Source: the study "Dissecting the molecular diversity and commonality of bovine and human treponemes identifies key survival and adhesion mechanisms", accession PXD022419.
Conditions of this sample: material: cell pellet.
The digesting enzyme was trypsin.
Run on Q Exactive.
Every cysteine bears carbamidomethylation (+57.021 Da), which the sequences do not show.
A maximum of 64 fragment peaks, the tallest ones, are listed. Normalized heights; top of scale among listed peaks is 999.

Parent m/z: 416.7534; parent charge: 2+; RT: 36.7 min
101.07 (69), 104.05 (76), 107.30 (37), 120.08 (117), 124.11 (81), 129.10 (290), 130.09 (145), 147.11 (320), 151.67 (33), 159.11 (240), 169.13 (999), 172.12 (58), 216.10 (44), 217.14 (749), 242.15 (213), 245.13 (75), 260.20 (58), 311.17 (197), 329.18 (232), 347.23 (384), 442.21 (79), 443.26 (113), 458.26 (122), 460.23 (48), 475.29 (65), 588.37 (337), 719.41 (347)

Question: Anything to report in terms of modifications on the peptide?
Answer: Nope.

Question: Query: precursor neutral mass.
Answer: By the relation M = (m/z − 1.00728) × 2, M is 831.492 Da.

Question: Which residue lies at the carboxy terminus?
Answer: Lysine, written K.

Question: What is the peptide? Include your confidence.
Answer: IMLQSIK 99%

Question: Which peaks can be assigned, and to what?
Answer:
  217.14 a2
  347.23 y3
  719.41 y6
  588.37 y5
  147.11 y1
  129.10 y1-H2O
  329.18 internal LQS
  242.15 internal LQ
  311.17 internal LQS-H2O
  130.09 y1-NH3
  458.26 y4-NH3
  104.05 M immonium
  245.13 b2
  101.07 Q immonium
  475.29 y4
  260.20 y2
  216.10 internal QS